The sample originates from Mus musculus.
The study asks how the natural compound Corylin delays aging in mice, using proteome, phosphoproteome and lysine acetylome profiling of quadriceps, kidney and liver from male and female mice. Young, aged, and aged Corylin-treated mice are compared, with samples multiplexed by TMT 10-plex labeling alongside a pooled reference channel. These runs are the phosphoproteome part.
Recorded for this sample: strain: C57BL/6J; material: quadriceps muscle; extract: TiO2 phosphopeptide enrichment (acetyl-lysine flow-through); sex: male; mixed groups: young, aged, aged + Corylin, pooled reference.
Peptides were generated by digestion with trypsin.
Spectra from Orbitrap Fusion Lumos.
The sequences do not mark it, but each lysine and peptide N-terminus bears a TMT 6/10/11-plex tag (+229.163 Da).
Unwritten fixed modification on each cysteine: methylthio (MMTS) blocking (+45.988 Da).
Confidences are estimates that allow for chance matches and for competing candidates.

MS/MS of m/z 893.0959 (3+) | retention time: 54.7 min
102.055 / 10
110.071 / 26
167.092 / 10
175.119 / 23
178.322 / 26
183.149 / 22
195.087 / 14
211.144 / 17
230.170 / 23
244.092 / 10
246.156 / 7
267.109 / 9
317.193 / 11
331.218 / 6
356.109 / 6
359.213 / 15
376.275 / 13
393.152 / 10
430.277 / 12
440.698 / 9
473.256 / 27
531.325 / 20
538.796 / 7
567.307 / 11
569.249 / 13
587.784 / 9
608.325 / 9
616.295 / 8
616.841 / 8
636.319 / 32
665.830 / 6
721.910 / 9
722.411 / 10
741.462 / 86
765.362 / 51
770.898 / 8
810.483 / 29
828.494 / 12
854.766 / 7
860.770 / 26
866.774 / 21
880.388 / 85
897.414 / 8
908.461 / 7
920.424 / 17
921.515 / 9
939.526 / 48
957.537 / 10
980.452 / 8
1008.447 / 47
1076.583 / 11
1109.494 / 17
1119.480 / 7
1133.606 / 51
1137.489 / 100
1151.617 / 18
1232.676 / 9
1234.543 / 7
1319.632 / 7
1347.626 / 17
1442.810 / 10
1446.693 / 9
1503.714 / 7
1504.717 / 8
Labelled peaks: y_1 (175.119) | y_2 (246.156) | y_3 (317.193) | y_4 (430.277) | y_5 (531.325) | y_7 (741.462) | y_8 (908.461) | y_10^2 (587.784) | y_11^2 (616.295) | y_12^2 (665.830) | y_14^2 (770.898) | b_1 (359.213) | b_2 (473.256) | b_3 (636.319) | b_4 (765.362) | b_5 (880.388) | b_6 (1008.447) | b_7 (1137.489) | b_8 (1234.543) | b_9 (1347.626) | b_10 (1446.693) | b_11 (1503.714) | y_8-98 (810.483) | y_9-98 (939.526) | y_10-98 (1076.583) | y_10-98^2 (538.796) | y_11-98 (1133.606) | y_11-98^2 (567.307) | y_12-98 (1232.676) | y_12-98^2 (616.841) | y_14-98 (1442.810) | y_14-98^2 (721.910) | b_7-18 (1119.480) | a_1 (331.218) | a_3 (608.325) | a_6 (980.452) | a_7 (1109.494) | a_9 (1319.632) | int. GH-28 (167.092) | int. PL-28 (183.149) | int. GH (195.087) | int. PL (211.144) | int. DQ (244.092) | int. HE (267.109) | immonium E (102.055) | immonium H (110.071) | tag ion (230.170) | y_14-98^2 13C (722.411) | b_11 13C (1504.717)
Ranked matches:
1. ENYEDQEPLVGHES[+79.9663]PITLAAR (99%)
Mods: phosphorylation on S14
Chemical formula: C110[13C]4H179N29[15N]O42P
Calculated mass: 2676.2635 Da
Explained intensity: 83%
Cleavages seen: 18 of 20
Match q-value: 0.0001
Source protein: 182 kDa tankyrase-1-binding protein (Tnks1bp1, P58871)
Species: Mus musculus
Measured neutral mass: 2676.266 Da